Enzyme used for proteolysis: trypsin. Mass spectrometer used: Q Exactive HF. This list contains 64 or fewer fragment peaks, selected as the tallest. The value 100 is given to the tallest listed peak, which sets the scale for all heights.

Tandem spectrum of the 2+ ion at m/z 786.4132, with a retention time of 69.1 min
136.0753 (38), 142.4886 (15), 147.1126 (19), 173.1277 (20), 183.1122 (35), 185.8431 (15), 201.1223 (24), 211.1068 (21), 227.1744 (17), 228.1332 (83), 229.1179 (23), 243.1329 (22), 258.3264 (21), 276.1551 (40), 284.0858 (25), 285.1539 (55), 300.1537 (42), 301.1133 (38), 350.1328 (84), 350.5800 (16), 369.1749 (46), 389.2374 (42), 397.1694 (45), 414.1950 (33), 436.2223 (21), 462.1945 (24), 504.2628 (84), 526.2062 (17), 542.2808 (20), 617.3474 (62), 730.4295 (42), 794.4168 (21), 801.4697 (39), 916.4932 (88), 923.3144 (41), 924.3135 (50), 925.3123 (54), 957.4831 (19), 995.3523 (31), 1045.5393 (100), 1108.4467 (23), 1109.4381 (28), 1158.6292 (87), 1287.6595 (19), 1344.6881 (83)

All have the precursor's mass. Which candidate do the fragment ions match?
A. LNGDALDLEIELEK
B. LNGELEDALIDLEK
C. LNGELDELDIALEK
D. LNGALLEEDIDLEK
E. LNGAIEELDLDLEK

Answer: B, LNGELEDALIDLEK.

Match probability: 99%
Peak assignments: 147.1126 -> y1; 201.1223 -> int. ID-28; 211.1068 -> b2-17; 227.1744 -> int. LI; 228.1332 -> b2; 229.1179 -> int. ID; 243.1329 -> int. EL; 276.1551 -> y2; 285.1539 -> b3; 300.1537 -> int. GEL; 301.1133 -> int. NGE; 389.2374 -> y3; 397.1694 -> b4-17; 414.1950 -> b4; 504.2628 -> y4; 617.3474 -> y5; 730.4295 -> y6; 801.4697 -> y7; 916.4932 -> y8; 1045.5393 -> y9; 1158.6292 -> y10; 1287.6595 -> y11; 1344.6881 -> y12